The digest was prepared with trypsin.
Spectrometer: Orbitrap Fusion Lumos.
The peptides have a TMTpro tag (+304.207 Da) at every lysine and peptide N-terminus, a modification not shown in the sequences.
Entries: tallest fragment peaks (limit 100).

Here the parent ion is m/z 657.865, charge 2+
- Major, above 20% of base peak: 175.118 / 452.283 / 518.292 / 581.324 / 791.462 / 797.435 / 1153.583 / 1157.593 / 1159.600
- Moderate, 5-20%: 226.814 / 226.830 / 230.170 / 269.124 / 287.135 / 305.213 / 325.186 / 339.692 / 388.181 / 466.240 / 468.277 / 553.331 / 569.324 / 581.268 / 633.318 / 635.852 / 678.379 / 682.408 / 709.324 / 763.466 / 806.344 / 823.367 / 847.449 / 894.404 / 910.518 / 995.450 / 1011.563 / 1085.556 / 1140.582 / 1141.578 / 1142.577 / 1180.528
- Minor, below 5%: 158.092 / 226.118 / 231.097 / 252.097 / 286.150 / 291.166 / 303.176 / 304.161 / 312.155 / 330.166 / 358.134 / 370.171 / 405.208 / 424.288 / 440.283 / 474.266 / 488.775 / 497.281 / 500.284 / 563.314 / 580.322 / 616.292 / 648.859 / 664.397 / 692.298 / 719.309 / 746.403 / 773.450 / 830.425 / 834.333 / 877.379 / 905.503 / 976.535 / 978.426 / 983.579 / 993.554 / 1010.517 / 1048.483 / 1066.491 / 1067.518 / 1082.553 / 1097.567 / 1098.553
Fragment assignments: 158.092 (y1-17) | 175.118 (y1) | 286.150 (y2-18) | 287.135 (y2-17) | 304.161 (y2) | 305.213 (tag ion) | 312.155 (int TID-18) | 330.166 (int TID) | 388.181 (y3-17) | 405.208 (y3) | 440.283 (a1) | 468.277 (b1) | 500.284 (y4-18) | 518.292 (y4) | 569.324 (b2) | 616.292 (y5-17) | 633.318 (y5) | 648.859 (precursor-18^2+) | 664.397 (b3-18) | 682.408 (b3) | 746.403 (y6) | 797.435 (b4) | 830.425 (y7-17) | 847.449 (y7) | 910.518 (b5) | 993.554 (b6-18) | 1011.563 (b6)
Leading candidate: YTIDLTER
ID confidence: high, 99%
Modified residues: only the fixed ones
Elemental formula: C52[13C]7H96N12[15N]2O19
Monoisotopic mass: 1313.7152 Da
Backbone bonds with an ion: 7 of 7
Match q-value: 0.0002
Likely also present: FEPLNATANQDYQR, charge 3, m/z 657.67; its peaks: 303.176 (y2) | 466.240 (y3) | 581.268 (y4) | 581.324 (b2) | 678.379 (b3) | 709.324 (y5) | 791.462 (b4) | 823.367 (y6) | 894.404 (y7) | 905.503 (b5) | 976.535 (b6) | 995.450 (y8) | 1066.491 (y9) | 1180.528 (y10)